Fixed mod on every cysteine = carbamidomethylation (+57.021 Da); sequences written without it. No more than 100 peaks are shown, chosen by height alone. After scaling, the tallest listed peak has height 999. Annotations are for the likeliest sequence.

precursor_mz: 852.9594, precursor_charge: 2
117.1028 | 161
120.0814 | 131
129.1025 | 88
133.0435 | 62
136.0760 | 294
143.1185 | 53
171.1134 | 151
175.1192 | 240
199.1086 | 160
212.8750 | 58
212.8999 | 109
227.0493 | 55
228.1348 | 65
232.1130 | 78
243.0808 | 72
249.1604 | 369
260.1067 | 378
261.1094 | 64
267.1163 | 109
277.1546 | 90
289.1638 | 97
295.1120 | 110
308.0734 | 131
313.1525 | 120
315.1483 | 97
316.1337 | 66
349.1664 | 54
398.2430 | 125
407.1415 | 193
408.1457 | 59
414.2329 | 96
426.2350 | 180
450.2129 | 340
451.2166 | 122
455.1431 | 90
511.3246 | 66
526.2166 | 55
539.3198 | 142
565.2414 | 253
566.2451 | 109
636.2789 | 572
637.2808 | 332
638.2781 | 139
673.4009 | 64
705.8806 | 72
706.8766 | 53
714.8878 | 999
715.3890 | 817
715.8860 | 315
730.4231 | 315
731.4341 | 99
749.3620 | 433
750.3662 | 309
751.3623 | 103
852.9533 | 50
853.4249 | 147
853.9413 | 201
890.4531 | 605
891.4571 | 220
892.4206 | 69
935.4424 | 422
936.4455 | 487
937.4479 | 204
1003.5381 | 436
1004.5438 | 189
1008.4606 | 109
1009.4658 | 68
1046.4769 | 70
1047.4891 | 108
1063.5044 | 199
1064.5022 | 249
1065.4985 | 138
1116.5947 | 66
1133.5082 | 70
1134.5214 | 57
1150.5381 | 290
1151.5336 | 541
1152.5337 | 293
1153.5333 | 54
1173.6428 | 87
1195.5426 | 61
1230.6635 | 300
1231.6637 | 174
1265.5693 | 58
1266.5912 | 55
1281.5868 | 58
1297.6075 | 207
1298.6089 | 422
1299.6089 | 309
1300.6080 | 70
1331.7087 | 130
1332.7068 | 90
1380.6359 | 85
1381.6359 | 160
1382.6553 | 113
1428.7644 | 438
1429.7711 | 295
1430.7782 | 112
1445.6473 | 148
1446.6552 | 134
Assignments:
y1 +R 175.12
y2 +N 289.16
y6 673.40
y7 +G 730.42
y8 +C 890.45
y9 +L 1003.54
y11 +GL 1173.64
y12 +G 1230.66
y13 +T 1331.71
y14 +P 1428.76
y14^2 714.89
b2 +YI 277.15
y14-H2O^2 705.88
a2 249.16
int GGL 228.13
int PTGG 313.15
int PTGGL 426.24
int PTGGLL 539.32
immonium C(cam) 133.04
immonium Y 136.08
y14^2+i 715.39
y14^2+2i 715.89
y8+i 891.46
y9+i 1004.54
y12+i 1231.66
y13+i 1332.71
y14+i 1429.77
y14+2i 1430.78
Putative peptide: YIPTGGLLCGGTLINR
Confidence: near certain
Competing matches: -
Formula: C75H125N21O22S
Bonds covered: 10 of 15
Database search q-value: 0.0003
Taxon: Danio rerio
Neutral mass: 1703.904 Da
Stretches of unproven order: Y1-I2, G6-L7, G11-I14

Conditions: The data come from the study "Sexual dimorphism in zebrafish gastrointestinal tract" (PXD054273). Organism of origin: Danio rerio. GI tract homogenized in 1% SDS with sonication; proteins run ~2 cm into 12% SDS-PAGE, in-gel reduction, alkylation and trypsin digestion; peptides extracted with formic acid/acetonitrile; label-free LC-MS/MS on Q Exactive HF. Sample details: material: gastrointestinal tract. Cleaved with trypsin. Mass spectrometer: Q Exactive HF. Fragmentation method: HCD.